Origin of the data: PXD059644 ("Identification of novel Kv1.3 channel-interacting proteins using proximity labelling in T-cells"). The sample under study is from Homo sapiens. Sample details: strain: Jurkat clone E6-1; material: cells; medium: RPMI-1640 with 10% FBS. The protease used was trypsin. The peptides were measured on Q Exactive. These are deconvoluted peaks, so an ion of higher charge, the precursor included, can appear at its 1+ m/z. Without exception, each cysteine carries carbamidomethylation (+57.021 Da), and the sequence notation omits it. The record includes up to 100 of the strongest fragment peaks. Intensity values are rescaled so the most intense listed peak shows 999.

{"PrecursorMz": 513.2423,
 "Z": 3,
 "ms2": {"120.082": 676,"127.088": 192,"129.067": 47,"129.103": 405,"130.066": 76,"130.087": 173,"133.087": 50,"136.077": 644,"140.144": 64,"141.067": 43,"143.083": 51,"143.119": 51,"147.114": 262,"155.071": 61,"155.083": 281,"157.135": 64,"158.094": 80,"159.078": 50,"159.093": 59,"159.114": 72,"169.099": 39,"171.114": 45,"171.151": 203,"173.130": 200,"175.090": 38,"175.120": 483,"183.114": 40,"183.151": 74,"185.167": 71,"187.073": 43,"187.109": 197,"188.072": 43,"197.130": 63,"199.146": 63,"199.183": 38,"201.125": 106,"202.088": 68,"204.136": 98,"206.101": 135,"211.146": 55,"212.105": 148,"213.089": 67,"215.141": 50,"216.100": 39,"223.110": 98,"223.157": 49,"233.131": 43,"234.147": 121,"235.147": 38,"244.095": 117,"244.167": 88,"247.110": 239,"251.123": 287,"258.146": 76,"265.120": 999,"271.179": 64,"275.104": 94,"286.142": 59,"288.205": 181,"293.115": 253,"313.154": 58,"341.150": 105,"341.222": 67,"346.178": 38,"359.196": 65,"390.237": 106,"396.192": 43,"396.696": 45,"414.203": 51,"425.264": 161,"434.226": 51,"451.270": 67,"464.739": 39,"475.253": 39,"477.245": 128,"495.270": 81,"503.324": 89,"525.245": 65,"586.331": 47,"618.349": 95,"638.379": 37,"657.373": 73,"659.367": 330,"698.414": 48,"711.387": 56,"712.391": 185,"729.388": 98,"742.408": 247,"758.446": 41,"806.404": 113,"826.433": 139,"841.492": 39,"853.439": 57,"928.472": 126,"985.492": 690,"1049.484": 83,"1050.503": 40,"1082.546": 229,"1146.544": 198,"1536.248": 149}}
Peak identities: 175.120 y1+ | 288.205 y2+ | 425.264 y3+ | 659.367 y5+ | 806.404 y6+ | 1049.484 y9+ | 525.245 y9++ | 1146.544 y10+ | 293.115 b2+ | 158.094 y1-NH3+ | 271.179 y2-NH3+ | 495.270 y4-NH3+ | 742.408 y6-CH4SO+ | 928.472 y8-CH4SO+ | 985.492 y9-CH4SO+ | 1082.546 y10-CH4SO+ | 275.104 b2-H2O+ | 265.120 a2+ | 212.105 int PGG | 244.095 int GGE | 341.150 int PGGE | 120.082 immonium F | 136.077 immonium Y
ID: EYVPGGEM(ox)FSHLR
Estimated probability: 0.99
Modifications: oxidation on M8; Molecular formula: C68H100N18O21S; Matched intensity: 47%; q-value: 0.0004; Precursor neutral mass: 1536.705 Da; Cleavage: one end was not made by the enzyme; Stretches of unproven order: E1-Y2, G5-E7, F9-S10